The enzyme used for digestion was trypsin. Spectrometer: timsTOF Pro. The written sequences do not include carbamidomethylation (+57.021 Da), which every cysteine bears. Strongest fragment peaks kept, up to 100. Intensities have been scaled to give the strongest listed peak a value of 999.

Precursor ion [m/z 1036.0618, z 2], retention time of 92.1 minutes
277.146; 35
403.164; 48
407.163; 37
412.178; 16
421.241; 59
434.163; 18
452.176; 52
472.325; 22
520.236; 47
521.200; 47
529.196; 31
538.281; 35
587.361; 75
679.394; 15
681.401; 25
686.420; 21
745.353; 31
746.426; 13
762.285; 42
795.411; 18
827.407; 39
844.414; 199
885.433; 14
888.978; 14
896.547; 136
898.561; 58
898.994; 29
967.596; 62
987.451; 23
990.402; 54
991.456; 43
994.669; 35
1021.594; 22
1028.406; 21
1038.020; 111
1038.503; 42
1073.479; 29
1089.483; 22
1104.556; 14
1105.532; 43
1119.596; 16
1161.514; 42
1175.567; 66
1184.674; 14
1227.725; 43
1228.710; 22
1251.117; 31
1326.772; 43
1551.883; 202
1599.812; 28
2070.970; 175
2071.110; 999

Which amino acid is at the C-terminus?
Arginine [R].

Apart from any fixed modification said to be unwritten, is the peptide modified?
Yes. On the peptide: oxidation on M8.

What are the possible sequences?
IYQDPQVM[Oxidation]LAPLVDIALR
P(correct): 0.99

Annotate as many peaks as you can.
- y4, 472.325
- b4, 520.236
- y5, 587.361
- y6, 686.420
- b6, 745.353
- b7-NH3, 827.407
- b7, 844.414
- y16-H2O++, 888.978
- y8, 896.547
- y9, 967.596
- b8, 991.456
- b9, 1104.556
- b10, 1175.567
- y11, 1227.725
- y12, 1326.772
- y14, 1551.883
- b14, 1599.812

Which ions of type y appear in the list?
y4, y5, y6, y8, y9, y11, y12 and y14.

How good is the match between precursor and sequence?
The expected m/z is 1036.0665, making the error -4.5 ppm.

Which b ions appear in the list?
b4, b6, b7, b8, b9, b10 and b14.

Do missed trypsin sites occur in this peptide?
There are none.